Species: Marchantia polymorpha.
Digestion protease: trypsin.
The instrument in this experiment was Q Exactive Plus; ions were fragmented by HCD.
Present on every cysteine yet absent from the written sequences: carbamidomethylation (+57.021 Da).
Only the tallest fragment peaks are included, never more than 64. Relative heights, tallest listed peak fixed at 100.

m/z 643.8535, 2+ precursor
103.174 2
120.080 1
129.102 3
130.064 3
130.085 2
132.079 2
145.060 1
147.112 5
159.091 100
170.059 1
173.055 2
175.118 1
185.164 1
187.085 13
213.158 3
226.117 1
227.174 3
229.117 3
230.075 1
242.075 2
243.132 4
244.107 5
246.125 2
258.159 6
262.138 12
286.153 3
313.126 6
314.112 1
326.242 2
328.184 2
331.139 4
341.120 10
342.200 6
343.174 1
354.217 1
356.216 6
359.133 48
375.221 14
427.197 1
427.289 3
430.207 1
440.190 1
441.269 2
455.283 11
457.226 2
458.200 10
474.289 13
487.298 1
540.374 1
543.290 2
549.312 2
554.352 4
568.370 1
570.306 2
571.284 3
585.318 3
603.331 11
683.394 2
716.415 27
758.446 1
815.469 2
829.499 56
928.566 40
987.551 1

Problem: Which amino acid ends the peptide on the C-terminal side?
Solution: K (lysine).

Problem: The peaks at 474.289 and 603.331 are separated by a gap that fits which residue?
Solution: Difference 129.042, in line with glutamate (E) (residue mass 129.043).

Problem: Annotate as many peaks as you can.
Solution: {"147.112": "y1+", "262.138": "y2+", "375.221": "y3+", "474.289": "y4+", "603.331": "y5+", "716.415": "y6+", "829.499": "y7+", "928.566": "y8+", "173.055": "b2+", "359.133": "b3+", "458.200": "b4+", "571.284": "b5+", "129.102": "y1-H2O+", "130.085": "y1-NH3+", "585.318": "y5-H2O+", "549.312": "y9-NH3++", "341.120": "b3-H2O+", "440.190": "b4-H2O+", "145.060": "a2+", "331.139": "a3+", "430.207": "a4+", "543.290": "a5+", "185.164": "int(VL-CO)", "213.158": "int(VL)", "227.174": "int(LL)", "229.117": "int(EV)", "243.132": "int(LE)", "244.107": "int(GW)", "258.159": "int(WV-CO)", "286.153": "int(WV)", "326.242": "int(VLL)", "328.184": "int(VLD)", "342.200": "int(LEV)", "343.174": "int(GWV)", "356.216": "int(LLE)", "455.283": "int(VLLE)", "457.226": "int(EVLD)", "159.091": "W immonium"}

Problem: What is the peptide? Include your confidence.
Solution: DGWVLLEVLDK - high

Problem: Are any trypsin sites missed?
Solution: It has none.

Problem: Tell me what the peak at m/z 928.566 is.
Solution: m/z 928.566 = y8+; the last 8 residues (VLLEVLDK), charge 1+.

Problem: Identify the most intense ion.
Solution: Assignment for m/z 159.091: W immonium, i.e. the immonium ion of tryptophan.

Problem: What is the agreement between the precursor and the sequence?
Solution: Error +0.5 ppm vs. calculated m/z 643.8532.